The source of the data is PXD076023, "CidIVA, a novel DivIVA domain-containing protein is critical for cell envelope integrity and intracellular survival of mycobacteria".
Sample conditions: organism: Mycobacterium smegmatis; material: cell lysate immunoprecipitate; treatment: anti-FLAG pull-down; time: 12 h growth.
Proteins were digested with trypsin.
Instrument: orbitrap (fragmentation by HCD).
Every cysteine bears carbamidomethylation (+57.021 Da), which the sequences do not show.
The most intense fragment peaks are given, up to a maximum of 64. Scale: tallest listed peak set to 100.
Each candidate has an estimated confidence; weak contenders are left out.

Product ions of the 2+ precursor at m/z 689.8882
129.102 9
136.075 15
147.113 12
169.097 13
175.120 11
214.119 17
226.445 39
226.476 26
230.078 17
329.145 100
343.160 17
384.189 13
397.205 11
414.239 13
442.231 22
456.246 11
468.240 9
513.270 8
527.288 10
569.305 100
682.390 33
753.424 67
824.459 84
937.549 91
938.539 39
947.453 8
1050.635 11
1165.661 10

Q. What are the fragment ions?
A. PA internal = 169.10, y1 = 175.12, b2 = 214.12, ND internal = 230.08, b3 = 329.15, NDI internal = 343.16, y3-NH3 = 384.19, a4 = 414.24, b4 = 442.23, NDIL internal = 456.25, y5 = 569.31, y6 = 682.39, y7 = 753.42, y8 = 824.46, y9 = 937.55, y10 = 1050.64, y11 = 1165.66

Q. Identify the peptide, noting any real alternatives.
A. VNDILAALPAPER
Conf.: confident, 99%
Alternatives: none

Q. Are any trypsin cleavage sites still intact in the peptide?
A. Missed sites: 0.